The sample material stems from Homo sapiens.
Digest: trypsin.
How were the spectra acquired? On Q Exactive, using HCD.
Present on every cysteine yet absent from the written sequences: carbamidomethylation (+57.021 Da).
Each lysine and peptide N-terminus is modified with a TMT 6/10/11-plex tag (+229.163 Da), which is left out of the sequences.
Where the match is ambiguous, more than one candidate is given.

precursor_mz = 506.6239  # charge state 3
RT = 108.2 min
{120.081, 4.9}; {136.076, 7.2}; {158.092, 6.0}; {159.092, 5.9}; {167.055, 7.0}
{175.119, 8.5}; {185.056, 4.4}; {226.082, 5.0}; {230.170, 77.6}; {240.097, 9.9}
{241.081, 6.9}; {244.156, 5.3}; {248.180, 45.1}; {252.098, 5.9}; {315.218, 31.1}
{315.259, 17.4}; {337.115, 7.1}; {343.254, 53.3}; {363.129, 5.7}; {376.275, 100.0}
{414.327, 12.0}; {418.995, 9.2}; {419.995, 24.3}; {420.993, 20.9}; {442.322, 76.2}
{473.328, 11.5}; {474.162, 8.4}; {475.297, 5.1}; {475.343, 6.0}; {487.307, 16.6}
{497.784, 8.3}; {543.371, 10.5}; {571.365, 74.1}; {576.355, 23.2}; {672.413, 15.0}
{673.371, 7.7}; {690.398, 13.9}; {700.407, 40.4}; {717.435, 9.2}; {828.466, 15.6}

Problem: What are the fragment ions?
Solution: 230.170: whole tag, 244.156: y2-H2O 2+, 315.259: a1, 343.254: b1, 376.275: y1, 414.327: a2, 442.322: b2, 487.307: y2-H2O, 543.371: a3, 571.365: b3, 576.355: y3, 672.413: a4, 673.371: y4-NH3, 690.398: y4, 700.407: b4, 828.466: b5

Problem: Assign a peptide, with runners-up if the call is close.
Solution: LVEEQNAEK - confident, 99%

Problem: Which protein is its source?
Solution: DnaJ homolog subfamily C member 21 (DNAJC21, Q5F1R6), residues 223 to 231.

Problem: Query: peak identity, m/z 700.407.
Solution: What appears at m/z 700.407 is b4, namely the first 4 residues (LVEE), charge 1+.